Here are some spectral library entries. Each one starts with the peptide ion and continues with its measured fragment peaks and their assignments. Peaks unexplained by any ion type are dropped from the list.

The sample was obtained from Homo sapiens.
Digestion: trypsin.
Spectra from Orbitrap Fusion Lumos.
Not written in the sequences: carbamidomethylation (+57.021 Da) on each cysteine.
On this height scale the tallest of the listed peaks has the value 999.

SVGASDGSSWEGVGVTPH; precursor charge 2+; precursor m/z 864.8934
156.0763  655 (y1)
159.1123  708 (a2)
187.1071  305 (b2)
216.0977  87 (internal GAS)
228.1338  59 (internal VGA)
235.1184  438 (y2-H2O)
244.1288  620 (b3)
253.1292  999 (y2)
260.0860  41 (internal SDG)
287.1722  92 (a4)
297.1549  44 (b4-H2O)
315.1665  153 (b4)
331.1248  131 (internal GASD)
336.1663  58 (y3-H2O)
343.1603  40 (internal EGVG)
354.1776  338 (y3)
453.2498  51 (y4)
499.2135  48 (b6-H2O)
510.2675  440 (y5)
556.2361  42 (b7-H2O)
609.3362  96 (y6)
666.3557  308 (y7)
795.4007  262 (y8)
981.4793  165 (y9)
1068.5050  235 (y10)
1155.5425  103 (y11)
1212.5598  180 (y12)
1327.5941  144 (y13)
1414.6252  222 (y14)
1415.6239  270 (y14 isotope)
Chance of being right: 0.99

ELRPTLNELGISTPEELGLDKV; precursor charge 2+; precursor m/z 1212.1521
199.1072  84 (internal PT)
227.1009  159 (internal PE)
229.1531  88 (y2-NH3)
244.1280  394 (internal DK)
246.1804  642 (y2)
356.1444  337 (internal PEE)
361.2078  371 (y3)
399.2316  316 (b3)
469.2296  106 (internal PEEL)
474.2933  157 (y4)
531.3129  650 (y5)
644.3962  312 (y6)
710.4247  95 (b6)
773.4401  152 (y7)
824.4682  152 (b7)
953.5040  447 (b8)
999.5347  748 (y9)
1066.5890  346 (b9)
1100.5732  155 (y10)
1123.6130  338 (b10)
1187.6115  335 (y11)
1203.1478  627 (precursor-H2O++)
1208.6942  246 (a11)
1236.6925  658 (b11)
1323.7251  324 (b12)
1357.7175  184 (y13)
1396.7742  368 (a13)
1406.7753  290 (b13-H2O)
1407.7588  220 (b13-NH3)
1424.7754  999 (b13)
1470.8005  77 (y14)
1471.8065  95 (y14 isotope)
1650.8668  288 (b15)
1779.9058  333 (b16)
1780.9023  454 (b16 isotope)
1865.0103  120 (a17)
1892.9844  289 (b17)
Chance of being right: 0.99

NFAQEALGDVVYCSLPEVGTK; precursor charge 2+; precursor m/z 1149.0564
200.1025  57 (internal AQ)
234.1228  190 (a2)
258.1091  70 (internal QE)
262.1172  203 (b2)
305.1818  198 (y3)
329.1441  117 (internal AQE)
333.1558  137 (b3)
404.2473  110 (y4)
590.2568  101 (b5)
630.3452  999 (y6)
644.2685  89 (b6-NH3)
661.2903  135 (b6)
830.4534  136 (y8)
990.4813  117 (y9)
1045.4912  94 (b10)
1153.5585  314 (y10)
1252.6243  225 (y11)
1351.6874  122 (y12)
1466.6951  83 (y13)
1523.7379  385 (y14)
1636.8127  152 (y15)
1707.8358  110 (y16)
Chance of being right: 0.99

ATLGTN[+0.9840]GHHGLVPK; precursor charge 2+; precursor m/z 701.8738
129.1016  220 (y1-H2O)
130.0860  76 (y1-NH3)
145.0969  62 (a2)
147.1121  159 (y1)
226.1546  212 (y2-H2O)
244.1650  999 (y2)
268.1649  71 (b3-H2O)
615.8355  118 (y12++)
650.3878  58 (y6)
692.8726  96 (precursor-H2O++)
844.4723  75 (y8)
890.4122  89 (b9)
1060.5227  266 (b11)
1117.5736  176 (y11)
1159.5786  478 (b12)
1230.6713  80 (y12)
Chance of being right: 0.95